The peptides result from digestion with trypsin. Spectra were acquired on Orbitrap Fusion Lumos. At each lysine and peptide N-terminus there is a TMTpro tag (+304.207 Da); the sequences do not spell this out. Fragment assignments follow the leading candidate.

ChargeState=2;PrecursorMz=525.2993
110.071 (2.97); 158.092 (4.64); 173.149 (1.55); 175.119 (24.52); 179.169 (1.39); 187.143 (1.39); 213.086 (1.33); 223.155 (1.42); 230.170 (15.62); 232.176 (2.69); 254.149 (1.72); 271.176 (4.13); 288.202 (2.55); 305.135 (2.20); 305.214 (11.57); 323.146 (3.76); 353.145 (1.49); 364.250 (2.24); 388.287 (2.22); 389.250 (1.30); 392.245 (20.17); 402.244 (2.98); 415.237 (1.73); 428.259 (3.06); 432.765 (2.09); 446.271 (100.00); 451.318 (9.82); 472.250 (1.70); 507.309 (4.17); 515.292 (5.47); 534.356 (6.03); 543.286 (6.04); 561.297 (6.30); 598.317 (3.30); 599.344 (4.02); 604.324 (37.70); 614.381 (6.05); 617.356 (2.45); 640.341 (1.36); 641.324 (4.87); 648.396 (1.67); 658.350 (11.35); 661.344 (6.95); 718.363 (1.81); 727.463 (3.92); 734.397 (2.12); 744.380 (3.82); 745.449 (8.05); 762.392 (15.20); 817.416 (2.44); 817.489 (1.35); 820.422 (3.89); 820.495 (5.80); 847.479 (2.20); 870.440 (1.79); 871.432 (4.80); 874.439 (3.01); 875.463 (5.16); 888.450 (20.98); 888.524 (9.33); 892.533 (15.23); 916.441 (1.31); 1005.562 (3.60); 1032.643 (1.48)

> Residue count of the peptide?
Its length is 7 residues.

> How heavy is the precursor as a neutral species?
The expression (m/z − 1.00728) × 2 evaluates to 1048.584 Da.

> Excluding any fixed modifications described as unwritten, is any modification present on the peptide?
Yes (deamidation on N3).

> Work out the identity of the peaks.
* 158.092 = y1-NH3
* 175.119 = y1
* 213.086 = internal-PN[Deamidated]
* 271.176 = y2-NH3
* 288.202 = y2
* 305.214 = whole tag
* 364.250 = a1
* 389.250 = y3
* 392.245 = b1
* 428.259 = y4-H2O
* 446.271 = y4
* 543.286 = y5-H2O
* 561.297 = y5
* 604.324 = b3
* 640.341 = y6-H2O
* 641.324 = y6-NH3
* 658.350 = y6
* 661.344 = b4
* 734.397 = a5
* 744.380 = b5-H2O
* 762.392 = b5

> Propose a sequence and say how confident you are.
SPN[Deamidated]GTIR, 99%

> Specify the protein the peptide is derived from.
Isocitrate dehydrogenase [NADP], mitochondrial (Idh2, P54071), residues 134 to 140 (not unique: other genes encoding it, 1).